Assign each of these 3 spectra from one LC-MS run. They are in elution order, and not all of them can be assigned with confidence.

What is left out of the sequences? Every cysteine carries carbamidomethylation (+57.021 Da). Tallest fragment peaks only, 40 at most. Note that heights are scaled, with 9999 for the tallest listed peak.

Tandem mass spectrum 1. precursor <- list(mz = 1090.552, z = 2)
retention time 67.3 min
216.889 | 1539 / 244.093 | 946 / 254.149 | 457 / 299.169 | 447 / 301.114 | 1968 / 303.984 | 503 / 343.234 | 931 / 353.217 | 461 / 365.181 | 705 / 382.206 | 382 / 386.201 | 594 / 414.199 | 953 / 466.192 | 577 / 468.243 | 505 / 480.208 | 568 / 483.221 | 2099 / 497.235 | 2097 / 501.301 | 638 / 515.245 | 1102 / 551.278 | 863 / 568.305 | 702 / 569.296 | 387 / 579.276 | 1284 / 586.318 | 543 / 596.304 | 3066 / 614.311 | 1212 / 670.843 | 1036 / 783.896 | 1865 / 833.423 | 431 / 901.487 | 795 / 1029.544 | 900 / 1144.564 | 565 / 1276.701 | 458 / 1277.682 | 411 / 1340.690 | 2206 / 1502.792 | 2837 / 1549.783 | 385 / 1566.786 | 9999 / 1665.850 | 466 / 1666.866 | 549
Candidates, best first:
* DQGLTVPEPVDQGPM[Oxidation]VSAPVK	65%
* DQGLTVPEPVDQGP[Oxidation]MVSAPVK	10%
The doubt is over which residue is modified.
Peak annotations under the best match:
216.889 | 1539 [none] / 244.093 | 946 [b2] / 254.149 | 457 [none] / 299.169 | 447 [int QGL] / 301.114 | 1968 [b3] / 303.984 | 503 [none] / 343.234 | 931 [y3] / 353.217 | 461 [none] / 365.181 | 705 [none] / 382.206 | 382 [none] / 386.201 | 594 [a4] / 414.199 | 953 [b4] / 466.192 | 577 [none] / 468.243 | 505 [none] / 480.208 | 568 [none] / 483.221 | 2099 [none] / 497.235 | 2097 [b5-H2O] / 501.301 | 638 [y5] / 515.245 | 1102 [b5] / 551.278 | 863 [none] / 568.305 | 702 [none] / 569.296 | 387 [none] / 579.276 | 1284 [none] / 586.318 | 543 [a6] / 596.304 | 3066 [b6-H2O] / 614.311 | 1212 [b6] / 670.843 | 1036 [y13^2+] / 783.896 | 1865 [y15^2+] / 833.423 | 431 [y16^2+] / 901.487 | 795 [y9] / 1029.544 | 900 [y10] / 1144.564 | 565 [y11] / 1276.701 | 458 [none] / 1277.682 | 411 [none] / 1340.690 | 2206 [y13] / 1502.792 | 2837 [y15-CH4SO] / 1549.783 | 385 [none] / 1566.786 | 9999 [y15] / 1665.850 | 466 [y16] / 1666.866 | 549 [y16 isotope]

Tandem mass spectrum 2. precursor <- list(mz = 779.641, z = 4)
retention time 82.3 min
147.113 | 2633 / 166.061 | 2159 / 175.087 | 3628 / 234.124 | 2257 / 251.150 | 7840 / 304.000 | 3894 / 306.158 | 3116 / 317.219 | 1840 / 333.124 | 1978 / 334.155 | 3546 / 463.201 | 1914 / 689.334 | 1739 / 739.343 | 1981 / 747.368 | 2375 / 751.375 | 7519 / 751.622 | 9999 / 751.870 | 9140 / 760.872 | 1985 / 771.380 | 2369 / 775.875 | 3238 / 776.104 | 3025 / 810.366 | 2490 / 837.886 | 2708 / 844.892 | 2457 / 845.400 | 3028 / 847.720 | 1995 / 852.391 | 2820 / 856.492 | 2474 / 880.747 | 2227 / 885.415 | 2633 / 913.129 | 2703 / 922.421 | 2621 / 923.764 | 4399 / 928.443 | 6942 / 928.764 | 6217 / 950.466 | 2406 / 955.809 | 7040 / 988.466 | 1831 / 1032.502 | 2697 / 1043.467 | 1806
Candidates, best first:
* IHEEEVRELQEQLAQQQVHVEMDVAK	60%
Peak annotations:
147.113 | 2633 [y1] / 166.061 | 2159 [none] / 175.087 | 3628 [none] / 234.124 | 2257 [none] / 251.150 | 7840 [b2] / 304.000 | 3894 [none] / 306.158 | 3116 [none] / 317.219 | 1840 [y3] / 333.124 | 1978 [none] / 334.155 | 3546 [none] / 463.201 | 1914 [none] / 689.334 | 1739 [none] / 739.343 | 1981 [none] / 747.368 | 2375 [none] / 751.375 | 7519 [y25^4+] / 751.622 | 9999 [y25^4+ isotope] / 751.870 | 9140 [b12-H2O^2+] / 760.872 | 1985 [b12^2+] / 771.380 | 2369 [none] / 775.875 | 3238 [none] / 776.104 | 3025 [none] / 810.366 | 2490 [none] / 837.886 | 2708 [none] / 844.892 | 2457 [none] / 845.400 | 3028 [none] / 847.720 | 1995 [none] / 852.391 | 2820 [none] / 856.492 | 2474 [none] / 880.747 | 2227 [none] / 885.415 | 2633 [none] / 913.129 | 2703 [none] / 922.421 | 2621 [none] / 923.764 | 4399 [none] / 928.443 | 6942 [none] / 928.764 | 6217 [none] / 950.466 | 2406 [none] / 955.809 | 7040 [y24^3+] / 988.466 | 1831 [none] / 1032.502 | 2697 [none] / 1043.467 | 1806 [none]

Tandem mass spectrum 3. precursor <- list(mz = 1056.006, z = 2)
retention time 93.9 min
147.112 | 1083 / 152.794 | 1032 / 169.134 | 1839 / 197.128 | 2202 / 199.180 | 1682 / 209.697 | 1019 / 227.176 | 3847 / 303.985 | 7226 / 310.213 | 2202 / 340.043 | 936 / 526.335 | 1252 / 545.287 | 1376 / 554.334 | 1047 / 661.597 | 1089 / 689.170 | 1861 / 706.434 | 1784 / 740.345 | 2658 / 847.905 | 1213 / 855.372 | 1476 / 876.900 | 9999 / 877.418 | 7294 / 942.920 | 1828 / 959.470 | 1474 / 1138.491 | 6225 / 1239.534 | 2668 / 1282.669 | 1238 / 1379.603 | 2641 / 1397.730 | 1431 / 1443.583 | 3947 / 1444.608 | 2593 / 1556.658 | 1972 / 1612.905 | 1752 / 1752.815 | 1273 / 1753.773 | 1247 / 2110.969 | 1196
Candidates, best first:
* LLMPVLGM[Oxidation]TPADDFCQGTK as its M+1 isotope	99%
Calculated mass: 2108.9945 Da | Protein match: Dihydropyrimidinase-related protein 4 (DPYSL4, A2VDS7)
Peak annotations:
147.112 | 1083 [y1] / 152.794 | 1032 [none] / 169.134 | 1839 [int PV-CO] / 197.128 | 2202 [int PV] / 199.180 | 1682 [a2] / 209.697 | 1019 [none] / 227.176 | 3847 [b2] / 303.985 | 7226 [none] / 310.213 | 2202 [int PVL] / 340.043 | 936 [none] / 526.335 | 1252 [none] / 545.287 | 1376 [none] / 554.334 | 1047 [b5] / 661.597 | 1089 [none] / 689.170 | 1861 [none] / 706.434 | 1784 [b7-H2O] / 740.345 | 2658 [y6] / 847.905 | 1213 [none] / 855.372 | 1476 [y7] / 876.900 | 9999 [y16^2+] / 877.418 | 7294 [none] / 942.920 | 1828 [none] / 959.470 | 1474 [none] / 1138.491 | 6225 [y10] / 1239.534 | 2668 [y11] / 1282.669 | 1238 [none] / 1379.603 | 2641 [none] / 1397.730 | 1431 [none] / 1443.583 | 3947 [y13] / 1444.608 | 2593 [none] / 1556.658 | 1972 [y14] / 1612.905 | 1752 [none] / 1752.815 | 1273 [y16] / 1753.773 | 1247 [none] / 2110.969 | 1196 [none]

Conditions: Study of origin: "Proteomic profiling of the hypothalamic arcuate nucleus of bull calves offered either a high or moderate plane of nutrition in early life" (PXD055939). Sample organism: Bos taurus. The study asks how a high versus moderate plane of nutrition from 2 to 12 weeks of age affects the proteome of the hypothalamic arcuate nucleus in dairy bull calves, in the context of earlier reproductive development. Arcuate nucleus tissue was collected at 12 weeks of age from calves in both diet groups and analysed by label-free proteomics, alongside miRNA and mRNA sequencing. The sample: material: hypothalamic arcuate nucleus. Proteolysis: trypsin. MS2 spectra: HCD, acquired on Q Exactive HF.